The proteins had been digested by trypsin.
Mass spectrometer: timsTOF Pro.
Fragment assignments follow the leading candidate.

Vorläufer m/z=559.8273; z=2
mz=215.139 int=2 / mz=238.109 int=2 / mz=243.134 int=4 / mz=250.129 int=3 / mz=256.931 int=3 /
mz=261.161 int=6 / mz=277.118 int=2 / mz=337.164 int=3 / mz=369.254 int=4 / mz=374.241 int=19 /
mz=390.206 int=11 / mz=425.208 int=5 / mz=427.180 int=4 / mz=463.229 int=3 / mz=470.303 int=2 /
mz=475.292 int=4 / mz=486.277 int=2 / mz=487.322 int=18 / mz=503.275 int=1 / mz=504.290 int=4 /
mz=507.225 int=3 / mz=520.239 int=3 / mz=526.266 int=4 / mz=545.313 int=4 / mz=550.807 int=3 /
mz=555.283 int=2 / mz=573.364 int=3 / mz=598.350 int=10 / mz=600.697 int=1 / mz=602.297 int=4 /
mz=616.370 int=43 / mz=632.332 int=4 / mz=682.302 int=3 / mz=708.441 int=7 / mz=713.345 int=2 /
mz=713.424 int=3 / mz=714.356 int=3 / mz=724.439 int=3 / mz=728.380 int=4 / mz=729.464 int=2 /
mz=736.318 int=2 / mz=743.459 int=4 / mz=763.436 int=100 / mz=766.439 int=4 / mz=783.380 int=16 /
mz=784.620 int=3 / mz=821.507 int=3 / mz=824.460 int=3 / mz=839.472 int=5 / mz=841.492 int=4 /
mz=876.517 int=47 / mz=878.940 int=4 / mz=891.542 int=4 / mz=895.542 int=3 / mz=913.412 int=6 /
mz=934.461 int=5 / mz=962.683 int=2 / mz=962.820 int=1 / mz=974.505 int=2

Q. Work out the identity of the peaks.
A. 374.24 y3 | 487.32 y4 | 616.37 y5 | 763.44 y6 | 876.52 y7 | 243.13 b2 | 632.33 b5 | 470.30 y4-NH3 | 598.35 y5-H2O | 215.14 a2 | 261.16 int LF | 277.12 int FE | 390.21 int LFE

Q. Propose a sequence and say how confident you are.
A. ELLFEILNK (confidence 0.99)

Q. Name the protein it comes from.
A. 5'(3')-deoxyribonucleotidase (SAMN05444388_102428, A0A1M6X1E4), residues 51 to 59.

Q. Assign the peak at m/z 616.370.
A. At m/z 616.370 the ion is y5, which denotes the last 5 residues (EILNK), charge 1+.